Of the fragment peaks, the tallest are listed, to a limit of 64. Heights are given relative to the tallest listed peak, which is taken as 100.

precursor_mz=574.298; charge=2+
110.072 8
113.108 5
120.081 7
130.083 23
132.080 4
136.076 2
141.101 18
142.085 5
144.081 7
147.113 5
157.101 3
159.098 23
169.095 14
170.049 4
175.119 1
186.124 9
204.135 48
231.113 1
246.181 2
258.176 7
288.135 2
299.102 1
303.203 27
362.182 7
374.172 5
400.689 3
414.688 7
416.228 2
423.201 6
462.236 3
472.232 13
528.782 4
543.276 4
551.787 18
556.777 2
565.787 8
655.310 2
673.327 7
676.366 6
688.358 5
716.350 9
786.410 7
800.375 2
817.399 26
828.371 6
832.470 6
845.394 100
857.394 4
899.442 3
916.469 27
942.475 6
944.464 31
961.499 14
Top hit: no peptide assigned
Observed mass: 1146.581 Da

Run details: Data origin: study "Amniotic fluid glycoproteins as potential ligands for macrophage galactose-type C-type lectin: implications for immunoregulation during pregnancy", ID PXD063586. Species of origin: Homo sapiens. Sample details: material: amniotic fluid. The digesting enzyme was trypsin. Instrument of acquisition: Orbitrap Exploris 480.